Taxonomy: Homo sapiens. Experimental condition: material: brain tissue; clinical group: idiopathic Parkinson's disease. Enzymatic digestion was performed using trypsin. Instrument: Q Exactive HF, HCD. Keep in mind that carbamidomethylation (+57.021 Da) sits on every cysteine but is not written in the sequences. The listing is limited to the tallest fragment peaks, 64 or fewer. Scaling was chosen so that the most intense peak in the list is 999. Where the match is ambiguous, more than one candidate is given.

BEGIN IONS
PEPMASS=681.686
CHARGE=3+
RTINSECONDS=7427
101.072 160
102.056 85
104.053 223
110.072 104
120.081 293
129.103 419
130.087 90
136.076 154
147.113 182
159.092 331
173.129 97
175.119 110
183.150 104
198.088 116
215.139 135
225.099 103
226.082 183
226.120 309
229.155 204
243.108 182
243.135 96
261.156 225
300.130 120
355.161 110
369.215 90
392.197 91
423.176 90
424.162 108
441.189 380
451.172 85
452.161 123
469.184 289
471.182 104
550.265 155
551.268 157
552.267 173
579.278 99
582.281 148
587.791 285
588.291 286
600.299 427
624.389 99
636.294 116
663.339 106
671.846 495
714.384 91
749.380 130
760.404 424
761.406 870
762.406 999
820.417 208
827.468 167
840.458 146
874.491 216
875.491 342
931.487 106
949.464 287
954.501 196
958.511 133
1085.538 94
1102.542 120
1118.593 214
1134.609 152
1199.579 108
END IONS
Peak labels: 147.113: y1 | 714.384: y5 | 827.468: y6 | 958.511: y7 | 624.389: b6 | 840.458: b8 | 954.501: b9 | 1085.538: b10 | 129.103: y1-H2O | 130.087: y1-NH3 | 175.119: b3-H2O(2+) | 102.056: imm E | 104.053: imm M | 120.081: imm F | 136.076: imm Y
Likeliest peptide: RPLSVATDNMMLEFYKK [good]
Modifications: none
Calculated mass: 2042.0329 Da
Bonds covered: 7 of 16
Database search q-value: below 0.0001
From protein: Rho GTPase-activating protein 44 (ARHGAP44, Q17R89)
Taxon: Homo sapiens